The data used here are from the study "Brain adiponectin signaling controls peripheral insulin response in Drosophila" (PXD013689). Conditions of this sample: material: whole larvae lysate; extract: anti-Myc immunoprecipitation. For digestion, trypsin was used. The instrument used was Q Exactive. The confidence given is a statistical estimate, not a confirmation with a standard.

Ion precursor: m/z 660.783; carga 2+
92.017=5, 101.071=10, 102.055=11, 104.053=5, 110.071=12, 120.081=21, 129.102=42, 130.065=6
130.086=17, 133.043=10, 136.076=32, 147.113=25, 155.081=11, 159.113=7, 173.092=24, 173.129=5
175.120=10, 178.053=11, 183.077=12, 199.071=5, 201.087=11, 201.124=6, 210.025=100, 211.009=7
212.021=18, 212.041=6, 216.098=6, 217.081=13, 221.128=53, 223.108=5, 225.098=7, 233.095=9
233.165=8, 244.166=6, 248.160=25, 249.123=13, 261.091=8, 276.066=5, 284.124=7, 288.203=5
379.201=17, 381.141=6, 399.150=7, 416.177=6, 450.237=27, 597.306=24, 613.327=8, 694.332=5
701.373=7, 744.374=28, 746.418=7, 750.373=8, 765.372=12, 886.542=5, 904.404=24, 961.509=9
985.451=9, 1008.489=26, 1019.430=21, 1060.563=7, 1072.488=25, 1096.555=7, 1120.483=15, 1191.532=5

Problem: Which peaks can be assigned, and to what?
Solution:
y1: 147.11
y2: 248.16
y3: 379.20
y4: 450.24
y5: 597.31
y6: 744.37
y7: 904.40
y8: 1019.43
y9: 1120.48
b2: 201.09
y1-H2O: 129.10
y1-NH3: 130.09
b2-H2O: 183.08
b3-H2O: 284.12
b4-H2O: 399.15
a1: 102.06
a2: 173.09
imm M: 104.05
imm F: 120.08
imm C(cam): 133.04

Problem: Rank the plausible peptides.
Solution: EATDC(cam)FFAMTK, probability 99%